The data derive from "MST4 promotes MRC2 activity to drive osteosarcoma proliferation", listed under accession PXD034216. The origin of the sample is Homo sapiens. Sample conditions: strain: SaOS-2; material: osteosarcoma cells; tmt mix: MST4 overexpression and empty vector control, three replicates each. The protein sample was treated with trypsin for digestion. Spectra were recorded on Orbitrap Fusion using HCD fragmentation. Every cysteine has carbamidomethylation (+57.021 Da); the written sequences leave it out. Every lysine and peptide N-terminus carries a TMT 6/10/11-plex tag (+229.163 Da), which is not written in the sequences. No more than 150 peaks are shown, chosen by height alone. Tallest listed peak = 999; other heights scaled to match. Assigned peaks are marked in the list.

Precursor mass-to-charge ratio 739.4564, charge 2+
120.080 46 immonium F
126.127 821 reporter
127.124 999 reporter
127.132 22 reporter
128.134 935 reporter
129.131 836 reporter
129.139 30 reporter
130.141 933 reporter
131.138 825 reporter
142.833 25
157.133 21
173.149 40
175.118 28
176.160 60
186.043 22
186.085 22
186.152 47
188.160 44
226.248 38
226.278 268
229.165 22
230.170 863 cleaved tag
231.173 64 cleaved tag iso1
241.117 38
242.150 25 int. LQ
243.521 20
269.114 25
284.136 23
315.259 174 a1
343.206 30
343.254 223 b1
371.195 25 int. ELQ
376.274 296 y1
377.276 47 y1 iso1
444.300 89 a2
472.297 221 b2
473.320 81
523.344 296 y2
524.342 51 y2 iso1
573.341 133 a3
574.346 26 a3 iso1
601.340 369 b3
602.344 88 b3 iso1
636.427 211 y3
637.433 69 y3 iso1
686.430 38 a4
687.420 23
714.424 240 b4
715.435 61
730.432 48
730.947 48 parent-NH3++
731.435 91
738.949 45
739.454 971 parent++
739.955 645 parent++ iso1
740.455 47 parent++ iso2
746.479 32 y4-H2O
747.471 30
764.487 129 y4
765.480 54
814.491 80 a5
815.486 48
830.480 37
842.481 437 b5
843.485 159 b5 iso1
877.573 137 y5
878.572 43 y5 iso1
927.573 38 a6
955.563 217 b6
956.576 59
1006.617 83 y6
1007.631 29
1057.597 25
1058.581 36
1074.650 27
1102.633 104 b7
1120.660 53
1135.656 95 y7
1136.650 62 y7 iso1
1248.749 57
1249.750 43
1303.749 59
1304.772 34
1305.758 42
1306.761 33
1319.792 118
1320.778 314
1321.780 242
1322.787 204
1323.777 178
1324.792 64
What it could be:
1. LEELQLFK	near certain
Modified residues: only the fixed ones; Chemical formula: C64[13C]8H118N12[15N]2O18; Calculated monoisotopic mass: 1476.8958 Da; Precursor mass error: +1.7 ppm; Explained intensity: 81%; Backbone bonds with an ion: 7 of 7; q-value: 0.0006; Precursor neutral mass: 1476.898 Da; Residues whose order the peaks leave open: none